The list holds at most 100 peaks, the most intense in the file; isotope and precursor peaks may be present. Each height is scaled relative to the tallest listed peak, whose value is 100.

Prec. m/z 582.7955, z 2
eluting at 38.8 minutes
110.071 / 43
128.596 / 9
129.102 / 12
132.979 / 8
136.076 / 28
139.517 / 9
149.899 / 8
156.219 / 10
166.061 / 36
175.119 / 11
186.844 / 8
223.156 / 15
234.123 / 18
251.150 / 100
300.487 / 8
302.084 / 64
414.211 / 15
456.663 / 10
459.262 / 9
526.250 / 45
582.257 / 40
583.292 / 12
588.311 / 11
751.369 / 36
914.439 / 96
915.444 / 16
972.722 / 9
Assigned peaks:
251.150 → b2
914.439 → y7
526.250 → y8++
110.071 → imm H
751.369 → y6
136.076 → imm Y
915.444 → y7 isotope
223.156 → a2
414.211 → b3
175.119 → y1
588.311 → y5
459.262 → y4
Likeliest peptide: LHYYEAVNR (confident, 99%)
Mods: none
Intensity explained: 62%
Backbone bonds with an ion: 6 of 8
Measured neutral mass: 1163.576 Da
Residues the ladder does not order: A6-N8

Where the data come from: The sample is from Arabidopsis thaliana. Recorded for this sample: strain: Columbia-0; genotype: wild type. The enzyme used for digestion was trypsin. These are HCD spectra acquired on Q Exactive HF.